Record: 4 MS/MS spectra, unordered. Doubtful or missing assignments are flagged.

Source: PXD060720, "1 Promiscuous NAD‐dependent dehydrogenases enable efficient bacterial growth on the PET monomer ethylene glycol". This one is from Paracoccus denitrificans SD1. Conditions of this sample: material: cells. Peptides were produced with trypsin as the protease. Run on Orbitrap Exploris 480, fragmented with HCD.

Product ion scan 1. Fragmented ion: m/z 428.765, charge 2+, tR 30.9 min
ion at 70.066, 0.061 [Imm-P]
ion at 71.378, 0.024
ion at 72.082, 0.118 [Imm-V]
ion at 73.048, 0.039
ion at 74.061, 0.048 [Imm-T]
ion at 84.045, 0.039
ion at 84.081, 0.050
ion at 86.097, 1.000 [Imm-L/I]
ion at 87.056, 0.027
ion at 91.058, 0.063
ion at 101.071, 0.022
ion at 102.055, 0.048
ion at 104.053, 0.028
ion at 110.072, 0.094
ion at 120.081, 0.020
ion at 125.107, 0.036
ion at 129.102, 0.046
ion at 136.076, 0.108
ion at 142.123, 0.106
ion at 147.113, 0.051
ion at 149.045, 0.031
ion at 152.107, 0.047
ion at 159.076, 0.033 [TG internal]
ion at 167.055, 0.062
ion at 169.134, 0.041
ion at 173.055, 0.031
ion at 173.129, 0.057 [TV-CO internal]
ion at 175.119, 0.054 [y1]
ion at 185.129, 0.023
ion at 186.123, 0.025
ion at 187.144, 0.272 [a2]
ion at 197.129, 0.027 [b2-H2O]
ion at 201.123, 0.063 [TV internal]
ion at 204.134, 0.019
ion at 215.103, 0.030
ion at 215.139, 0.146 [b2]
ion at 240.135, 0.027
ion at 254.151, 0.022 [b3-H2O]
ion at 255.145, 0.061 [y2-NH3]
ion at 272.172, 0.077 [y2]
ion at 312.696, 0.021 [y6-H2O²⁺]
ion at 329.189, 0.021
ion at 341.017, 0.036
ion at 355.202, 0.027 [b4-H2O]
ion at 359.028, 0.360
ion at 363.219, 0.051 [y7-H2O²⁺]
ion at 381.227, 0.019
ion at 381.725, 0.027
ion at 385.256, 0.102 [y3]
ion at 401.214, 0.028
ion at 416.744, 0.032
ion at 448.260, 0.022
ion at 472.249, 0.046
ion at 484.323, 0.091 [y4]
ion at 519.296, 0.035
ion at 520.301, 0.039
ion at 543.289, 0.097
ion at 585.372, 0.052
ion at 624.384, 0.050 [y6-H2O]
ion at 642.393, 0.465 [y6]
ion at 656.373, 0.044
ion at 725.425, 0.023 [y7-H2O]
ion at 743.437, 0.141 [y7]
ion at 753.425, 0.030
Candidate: LTGTVIPR (prob. 0.99)
Bonds covered: 6 of 7 | Protein's organism: Paracoccus denitrificans | Measured neutral mass: 855.515 Da

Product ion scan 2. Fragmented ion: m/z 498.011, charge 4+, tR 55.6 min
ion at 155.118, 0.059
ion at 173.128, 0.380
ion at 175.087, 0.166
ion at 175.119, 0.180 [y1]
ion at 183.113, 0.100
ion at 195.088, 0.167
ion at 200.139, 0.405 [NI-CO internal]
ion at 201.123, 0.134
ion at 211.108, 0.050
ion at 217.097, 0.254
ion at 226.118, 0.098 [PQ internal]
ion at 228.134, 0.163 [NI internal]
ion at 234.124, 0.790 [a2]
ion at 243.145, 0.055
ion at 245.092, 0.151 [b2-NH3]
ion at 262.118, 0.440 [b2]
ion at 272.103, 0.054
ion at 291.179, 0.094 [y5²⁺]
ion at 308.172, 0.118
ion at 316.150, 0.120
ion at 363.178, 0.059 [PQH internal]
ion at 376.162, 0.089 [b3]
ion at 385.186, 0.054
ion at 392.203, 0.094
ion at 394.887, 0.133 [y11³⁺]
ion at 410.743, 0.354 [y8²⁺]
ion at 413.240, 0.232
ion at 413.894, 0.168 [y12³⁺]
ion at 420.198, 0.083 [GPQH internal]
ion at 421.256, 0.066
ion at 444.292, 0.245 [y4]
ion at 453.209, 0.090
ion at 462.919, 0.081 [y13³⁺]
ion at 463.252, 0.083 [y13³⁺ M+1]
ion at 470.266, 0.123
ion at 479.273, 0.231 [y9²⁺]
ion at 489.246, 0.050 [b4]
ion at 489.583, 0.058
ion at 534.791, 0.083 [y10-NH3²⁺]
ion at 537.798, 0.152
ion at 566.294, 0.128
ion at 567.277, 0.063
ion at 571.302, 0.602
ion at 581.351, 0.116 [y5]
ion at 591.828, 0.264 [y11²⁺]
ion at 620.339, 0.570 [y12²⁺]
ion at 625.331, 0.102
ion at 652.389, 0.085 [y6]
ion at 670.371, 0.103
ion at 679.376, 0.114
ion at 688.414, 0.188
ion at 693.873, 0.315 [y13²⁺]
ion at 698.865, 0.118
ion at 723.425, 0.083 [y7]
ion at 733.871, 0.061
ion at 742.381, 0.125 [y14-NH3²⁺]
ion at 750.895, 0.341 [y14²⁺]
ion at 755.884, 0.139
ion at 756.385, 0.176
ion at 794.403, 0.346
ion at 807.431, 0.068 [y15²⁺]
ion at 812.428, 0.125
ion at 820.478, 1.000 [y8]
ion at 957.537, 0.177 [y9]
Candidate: NFNINFGPQHPAAHGVLR (prob. 0.70) or NFNLNFGPQHPAAHGVLR (prob. 0.30)
Measured neutral mass: 1988.015 Da
Likely co-fragmented peptide: GHLIPAVHVPMPAR, 3+, precursor 498.95. Ions: b2 195.088, b3 308.172, b4 421.256, y5 571.302, y6 670.371, b7 688.414

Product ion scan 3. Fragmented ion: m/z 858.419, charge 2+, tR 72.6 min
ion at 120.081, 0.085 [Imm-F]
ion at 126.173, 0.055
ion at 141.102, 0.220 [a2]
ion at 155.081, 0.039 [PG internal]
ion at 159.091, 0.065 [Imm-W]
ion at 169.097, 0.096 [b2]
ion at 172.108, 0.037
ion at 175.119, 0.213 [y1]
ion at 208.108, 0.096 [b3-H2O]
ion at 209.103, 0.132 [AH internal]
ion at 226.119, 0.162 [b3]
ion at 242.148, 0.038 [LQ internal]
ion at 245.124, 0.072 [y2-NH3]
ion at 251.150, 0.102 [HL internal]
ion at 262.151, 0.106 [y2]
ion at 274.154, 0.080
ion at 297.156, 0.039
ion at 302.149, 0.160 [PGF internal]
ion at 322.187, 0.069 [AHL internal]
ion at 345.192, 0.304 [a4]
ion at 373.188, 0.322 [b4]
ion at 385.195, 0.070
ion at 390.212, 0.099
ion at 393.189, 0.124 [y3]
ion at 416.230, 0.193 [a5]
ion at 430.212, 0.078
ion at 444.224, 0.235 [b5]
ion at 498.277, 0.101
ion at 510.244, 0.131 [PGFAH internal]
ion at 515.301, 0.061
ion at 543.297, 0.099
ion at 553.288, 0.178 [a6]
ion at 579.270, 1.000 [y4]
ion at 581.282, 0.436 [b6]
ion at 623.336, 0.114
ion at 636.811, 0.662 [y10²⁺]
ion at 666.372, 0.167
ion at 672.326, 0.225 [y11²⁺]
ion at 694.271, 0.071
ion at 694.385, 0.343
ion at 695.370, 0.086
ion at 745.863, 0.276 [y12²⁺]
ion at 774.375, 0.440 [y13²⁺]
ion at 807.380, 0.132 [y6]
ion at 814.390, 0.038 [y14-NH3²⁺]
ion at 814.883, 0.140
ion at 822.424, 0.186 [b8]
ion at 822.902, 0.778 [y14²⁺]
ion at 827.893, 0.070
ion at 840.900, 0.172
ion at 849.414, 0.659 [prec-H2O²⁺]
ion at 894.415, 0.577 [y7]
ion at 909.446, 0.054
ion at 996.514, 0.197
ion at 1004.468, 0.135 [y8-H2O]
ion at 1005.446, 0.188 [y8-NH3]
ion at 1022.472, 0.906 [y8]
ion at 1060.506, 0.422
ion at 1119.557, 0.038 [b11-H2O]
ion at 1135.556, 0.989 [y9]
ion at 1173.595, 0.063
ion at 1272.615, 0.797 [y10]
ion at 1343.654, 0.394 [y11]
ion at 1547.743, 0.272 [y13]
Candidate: APGFAHLQSIDWMSR (prob. 0.99)
Bonds covered: 13 of 14 | Protein's organism: Paracoccus denitrificans | Measured neutral mass: 1714.823 Da

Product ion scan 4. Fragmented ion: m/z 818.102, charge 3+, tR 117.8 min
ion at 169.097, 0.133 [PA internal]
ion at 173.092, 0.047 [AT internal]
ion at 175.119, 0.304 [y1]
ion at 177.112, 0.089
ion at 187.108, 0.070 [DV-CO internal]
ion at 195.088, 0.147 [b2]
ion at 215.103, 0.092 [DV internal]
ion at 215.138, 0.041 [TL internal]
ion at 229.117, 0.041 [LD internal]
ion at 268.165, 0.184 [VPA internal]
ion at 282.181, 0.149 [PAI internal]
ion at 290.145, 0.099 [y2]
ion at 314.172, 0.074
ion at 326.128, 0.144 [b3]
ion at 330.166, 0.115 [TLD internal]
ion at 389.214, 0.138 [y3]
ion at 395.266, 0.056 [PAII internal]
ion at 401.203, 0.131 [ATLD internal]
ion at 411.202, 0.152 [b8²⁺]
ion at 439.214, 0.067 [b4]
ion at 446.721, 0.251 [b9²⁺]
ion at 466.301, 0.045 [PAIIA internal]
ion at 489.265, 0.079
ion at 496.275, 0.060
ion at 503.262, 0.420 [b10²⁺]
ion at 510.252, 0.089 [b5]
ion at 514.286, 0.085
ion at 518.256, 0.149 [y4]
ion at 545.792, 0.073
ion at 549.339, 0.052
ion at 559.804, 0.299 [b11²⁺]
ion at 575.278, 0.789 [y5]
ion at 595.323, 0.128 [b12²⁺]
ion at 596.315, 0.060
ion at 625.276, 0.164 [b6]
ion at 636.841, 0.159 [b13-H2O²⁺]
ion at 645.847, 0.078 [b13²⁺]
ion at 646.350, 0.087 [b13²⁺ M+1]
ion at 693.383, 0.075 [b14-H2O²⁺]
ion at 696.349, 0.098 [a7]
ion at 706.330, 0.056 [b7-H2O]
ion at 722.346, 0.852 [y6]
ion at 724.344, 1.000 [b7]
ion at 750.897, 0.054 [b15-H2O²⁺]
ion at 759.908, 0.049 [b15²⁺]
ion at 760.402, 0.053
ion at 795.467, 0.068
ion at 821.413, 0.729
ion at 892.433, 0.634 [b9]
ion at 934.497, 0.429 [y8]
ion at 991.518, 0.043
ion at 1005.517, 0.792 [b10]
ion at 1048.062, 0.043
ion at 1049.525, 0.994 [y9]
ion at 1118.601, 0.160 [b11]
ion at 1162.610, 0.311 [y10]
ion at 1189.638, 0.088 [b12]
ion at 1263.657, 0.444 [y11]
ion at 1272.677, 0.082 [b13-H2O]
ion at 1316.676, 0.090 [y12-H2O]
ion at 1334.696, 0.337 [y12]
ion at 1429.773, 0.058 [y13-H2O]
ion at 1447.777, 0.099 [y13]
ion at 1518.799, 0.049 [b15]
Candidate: GHMLADVPAIIATLDIVFGEVDR (prob. 0.99)
Bonds covered: 20 of 22 | Protein's organism: Paracoccus denitrificans | Measured neutral mass: 2451.284 Da